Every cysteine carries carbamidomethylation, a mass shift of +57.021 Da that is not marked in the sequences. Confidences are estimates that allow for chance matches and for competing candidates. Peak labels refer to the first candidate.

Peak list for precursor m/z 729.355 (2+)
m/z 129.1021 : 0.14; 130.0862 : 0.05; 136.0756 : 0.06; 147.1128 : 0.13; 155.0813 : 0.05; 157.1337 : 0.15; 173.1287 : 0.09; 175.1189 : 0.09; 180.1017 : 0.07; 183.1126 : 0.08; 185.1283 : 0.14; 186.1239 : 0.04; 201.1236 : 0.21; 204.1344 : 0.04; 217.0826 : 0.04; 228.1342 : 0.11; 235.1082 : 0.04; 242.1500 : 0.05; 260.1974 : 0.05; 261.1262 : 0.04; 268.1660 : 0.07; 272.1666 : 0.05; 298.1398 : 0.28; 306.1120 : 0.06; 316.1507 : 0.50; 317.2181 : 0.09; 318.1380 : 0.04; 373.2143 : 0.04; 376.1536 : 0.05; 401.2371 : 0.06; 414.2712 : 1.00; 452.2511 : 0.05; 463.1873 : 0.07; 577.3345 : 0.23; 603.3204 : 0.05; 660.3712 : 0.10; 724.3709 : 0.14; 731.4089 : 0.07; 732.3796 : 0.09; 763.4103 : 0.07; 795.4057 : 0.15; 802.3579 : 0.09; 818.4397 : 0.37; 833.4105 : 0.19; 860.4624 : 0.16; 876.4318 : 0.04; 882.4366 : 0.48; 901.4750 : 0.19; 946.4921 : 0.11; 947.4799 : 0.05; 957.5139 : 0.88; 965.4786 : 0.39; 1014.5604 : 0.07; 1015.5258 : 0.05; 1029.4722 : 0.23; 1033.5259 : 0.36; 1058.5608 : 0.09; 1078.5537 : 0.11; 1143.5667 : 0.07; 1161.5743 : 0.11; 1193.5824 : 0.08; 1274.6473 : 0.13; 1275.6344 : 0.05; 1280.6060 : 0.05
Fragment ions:
| m/z | ion |
|---|---|
| 147.1128 | y(1) |
| 260.1974 | y(2) |
| 317.2181 | y(3) |
| 414.2712 | y(4) |
| 577.3345 | y(5) |
| 724.3709 | y(6) |
| 795.4057 | y(7) |
| 882.4366 | y(8) |
| 1029.4722 | y(9) |
| 201.1236 | b(2) |
| 316.1507 | b(3) |
| 129.1021 | y(1)-H2O |
| 130.0862 | y(1)-NH3 |
| 660.3712 | y(6)-CH4SO |
| 731.4089 | y(7)-CH4SO |
| 818.4397 | y(8)-CH4SO |
| 965.4786 | y(9)-CH4SO |
| 1078.5537 | y(10)-CH4SO |
| 1193.5824 | y(11)-CH4SO |
| 183.1126 | b(2)-H2O |
| 298.1398 | b(3)-H2O |
| 173.1287 | a(2) |
| 155.0813 | internal PG |
| 261.1262 | internal LM(ox) |
| 268.1660 | internal PGL |
| 306.1120 | internal M(ox)SA |
| 376.1536 | internal DLM(ox) |
| 463.1873 | internal SDLM(ox) |
| 136.0756 | imm. Y |
Sequences that fit:
* LSDLM(ox)SAM(ox)YPGLK, very strong
Modifications: oxidation on M5 and oxidation on M8; Molecular formula: C63H104N14O21S2; Calculated mass: 1456.6942 Da; Matched intensity: 58%; Backbone bonds with an ion: 11 of 12; Residues whose order the peaks leave open: L1-S2

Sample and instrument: The sample: organism: Cuerna striata; material: spermatostyles (pooled from several males); extract: SDS-PAGE gel slice, in-gel tryptic digest; fraction: gel slice 2. The enzyme used for digestion was trypsin. Mass spectrometer used: Orbitrap Fusion Lumos.